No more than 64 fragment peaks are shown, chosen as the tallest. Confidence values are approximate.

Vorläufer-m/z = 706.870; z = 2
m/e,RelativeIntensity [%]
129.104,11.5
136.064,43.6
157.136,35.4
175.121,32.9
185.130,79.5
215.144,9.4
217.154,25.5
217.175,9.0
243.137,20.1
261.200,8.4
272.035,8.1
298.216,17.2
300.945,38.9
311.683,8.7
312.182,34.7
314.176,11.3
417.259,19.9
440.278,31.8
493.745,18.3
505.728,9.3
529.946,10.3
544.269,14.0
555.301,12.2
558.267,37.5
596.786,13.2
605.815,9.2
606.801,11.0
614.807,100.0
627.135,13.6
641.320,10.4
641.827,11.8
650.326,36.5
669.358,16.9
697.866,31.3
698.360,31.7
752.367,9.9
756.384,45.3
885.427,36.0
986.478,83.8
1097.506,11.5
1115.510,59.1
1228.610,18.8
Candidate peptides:
* IAIETESNDKHR: 0.99
Mods: none
Monoisotopic mass: 1411.7056 Da
Intensity explained: 71%
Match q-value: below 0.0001
Protein: Response regulator transcription factor (KII88_01645, A0AB35FXG9)
Residues: 119-130
Species: Leuconostoc gelidum
Observed mass: 1411.725 Da
Explained peaks: a_2 at 157.136, y_1 at 175.121, b_2 at 185.130, int IE-28 at 215.144, int IE at 243.137, b_3 at 298.216, y_2 at 312.182, int AIE at 314.176, y_3 at 440.278, y_8^2 at 493.745, y_4 at 555.301, y_9^2 at 558.267, y_10^2 at 614.807, y_11-18^2 at 641.320, y_11-18^2+i at 641.827, y_11^2 at 650.326, y_5 at 669.358, p-18^2 at 697.866, p-17^2 at 698.360, y_6 at 756.384, y_7 at 885.427, y_8 at 986.478, y_9-18 at 1097.506, y_10 at 1228.610

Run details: Sample details: material: bacterial cells; medium: meat simulation medium; time: exponential growth phase. Protease for the digest: trypsin. These are HCD spectra acquired on Q Exactive HF-X.